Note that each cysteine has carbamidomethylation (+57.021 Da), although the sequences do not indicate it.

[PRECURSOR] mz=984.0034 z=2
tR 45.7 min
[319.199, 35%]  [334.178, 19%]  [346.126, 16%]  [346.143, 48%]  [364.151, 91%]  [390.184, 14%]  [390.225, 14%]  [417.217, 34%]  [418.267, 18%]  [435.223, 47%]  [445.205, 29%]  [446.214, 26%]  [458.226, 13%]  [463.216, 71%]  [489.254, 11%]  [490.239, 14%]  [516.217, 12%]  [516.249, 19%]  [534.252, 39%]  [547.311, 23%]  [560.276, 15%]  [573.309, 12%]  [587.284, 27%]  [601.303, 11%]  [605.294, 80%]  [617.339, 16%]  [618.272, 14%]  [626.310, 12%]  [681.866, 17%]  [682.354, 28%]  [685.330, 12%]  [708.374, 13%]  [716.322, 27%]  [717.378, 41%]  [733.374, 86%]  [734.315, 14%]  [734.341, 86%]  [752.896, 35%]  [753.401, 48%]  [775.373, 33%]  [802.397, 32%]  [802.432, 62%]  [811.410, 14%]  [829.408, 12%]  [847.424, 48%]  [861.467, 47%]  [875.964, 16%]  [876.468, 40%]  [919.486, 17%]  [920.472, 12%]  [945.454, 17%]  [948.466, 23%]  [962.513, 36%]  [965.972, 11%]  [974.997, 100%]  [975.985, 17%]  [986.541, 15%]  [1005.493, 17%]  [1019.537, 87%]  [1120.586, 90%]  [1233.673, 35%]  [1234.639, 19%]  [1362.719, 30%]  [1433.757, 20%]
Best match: ESFVAAEITATKGDEVTAK [0.99]
Modified residues: none; Theoretical neutral mass: 1965.9895 Da; Intensity explained: 69%; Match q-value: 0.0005; Measured neutral mass: 1965.992 Da
Ion assignments:
  319.199 y3 +TAK
  418.267 y4 +V
  547.311 y5 +E
  1019.537 y10
  1120.586 y11 +T
  1233.673 y12 +I
  617.339 y12^2
  1362.719 y13 +E
  681.866 y13^2
  1433.757 y14 +A
  717.378 y14^2
  752.896 y15^2 +A
  802.432 y16^2 +V
  875.964 y17^2 +F
  919.486 y18^2 +S
  364.151 b3 +ESF
  463.216 b4 +V
  534.252 b5 +A
  605.294 b6 +A
  734.341 b7 +E
  847.424 b8 +I
  948.466 b9 +T
  775.373 b15^2
  708.374 y14-H2O^2
  346.143 b3-H2O
  445.205 b4-H2O
  516.249 b5-H2O
  587.284 b6-H2O
  716.322 b7-H2O
  829.408 b8-H2O
  435.223 a4
  920.472 a9
  974.997 prec-H2O^2
  334.178 SFV internal
  753.401 y15^2 iso1

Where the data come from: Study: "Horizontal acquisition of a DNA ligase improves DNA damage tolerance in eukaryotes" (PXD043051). Species of origin: Adineta vaga. Experimental condition: material: whole animal soluble protein extract. The proteins had been digested by trypsin. Spectra were acquired on timsTOF Pro.